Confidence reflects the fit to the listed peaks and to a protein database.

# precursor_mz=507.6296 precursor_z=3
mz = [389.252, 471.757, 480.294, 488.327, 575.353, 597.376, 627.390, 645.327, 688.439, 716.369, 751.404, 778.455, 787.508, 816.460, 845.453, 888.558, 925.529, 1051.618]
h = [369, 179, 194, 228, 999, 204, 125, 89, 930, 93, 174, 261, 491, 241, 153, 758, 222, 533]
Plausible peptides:
1) GLGLEYTVISVGK[+57.0215]K (confidence 65%)
2) GLGLEYTVISVGKK[+57.0215] (confidence 5%)
3) something unlisted (confidence 30%)
The site of the modification is ambiguous.
Measured neutral mass: 1519.867 Da
Ion assignments for the leading candidate:
y5	575.35
y6	688.44
y8	888.56
y9	1051.62
y7	787.51
y3	389.25
y4	488.33
b7-18	716.37

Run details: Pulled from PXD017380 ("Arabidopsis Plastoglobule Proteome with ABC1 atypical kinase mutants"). The sample was prepared from Arabidopsis thaliana. Experimental condition: strain: Col-0; time: 2.5 weeks growth; medium: soil, 16 hour photoperiod. Enzyme: trypsin. What were the spectra measured on? Q Exactive.